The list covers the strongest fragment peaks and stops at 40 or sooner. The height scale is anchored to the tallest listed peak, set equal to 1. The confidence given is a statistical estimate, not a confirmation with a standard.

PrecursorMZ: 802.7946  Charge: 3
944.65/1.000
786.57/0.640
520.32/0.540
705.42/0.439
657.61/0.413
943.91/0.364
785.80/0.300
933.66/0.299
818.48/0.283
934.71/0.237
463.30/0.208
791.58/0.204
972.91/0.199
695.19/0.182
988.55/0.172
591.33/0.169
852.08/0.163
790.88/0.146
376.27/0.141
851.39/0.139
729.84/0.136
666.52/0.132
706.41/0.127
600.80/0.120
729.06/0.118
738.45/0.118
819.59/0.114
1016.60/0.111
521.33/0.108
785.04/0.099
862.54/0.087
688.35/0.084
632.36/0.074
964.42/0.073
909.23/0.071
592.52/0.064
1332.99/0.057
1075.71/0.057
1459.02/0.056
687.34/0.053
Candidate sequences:
  (tmt)-AFALTEAPSTLGSILNAGSK(tmt)	99%
Mods: a TMT 6/10/11-plex tag on the N-terminus and a TMT 6/10/11-plex tag on K20
Bonds covered: 13 of 19
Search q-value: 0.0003
From protein: ATP-dependent RNA helicase (PAPYR_5797, A0ABQ8UGN2)
Protein's organism: Paratrimastix pyriformis
Observed mass: 2405.362 Da
Order not fixed by the main ion series: A1-A3, T5-E6, P8-L11
Peak identities:
- 376.27: y1
- 463.30: y2
- 520.32: y3
- 521.33: y3 M+1
- 591.33: y4
- 592.52: y4 M+1
- 600.80: b10-H2O^2
- 632.36: b4
- 657.61: b11-H2O^2
- 666.52: b11^2
- 687.34: y5-H2O
- 688.35: y5-NH3
- 695.19: b12^2
- 705.42: y5
- 706.41: y5 M+1
- 738.45: b13^2
- 818.48: y6
- 819.59: y6 M+1
- 851.39: b15^2
- 862.54: b6
- 933.66: b7
- 943.91: b17^2
- 944.65: y17^2
- 972.91: b18^2
- 1075.71: y9

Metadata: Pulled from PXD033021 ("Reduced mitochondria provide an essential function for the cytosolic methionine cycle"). The sample was prepared from Paratrimastix pyriformis. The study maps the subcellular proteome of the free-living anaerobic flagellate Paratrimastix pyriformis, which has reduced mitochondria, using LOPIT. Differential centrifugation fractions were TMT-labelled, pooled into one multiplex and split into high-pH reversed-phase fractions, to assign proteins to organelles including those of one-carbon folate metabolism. The sample: material: cells; tmt channels: differential centrifugation subcellular fractions (LOPIT). Proteins were proteolysed with trypsin. MS instrument: Orbitrap Fusion | fragmentation: CID. MS2 resolution: low (0.5 m/z tolerance).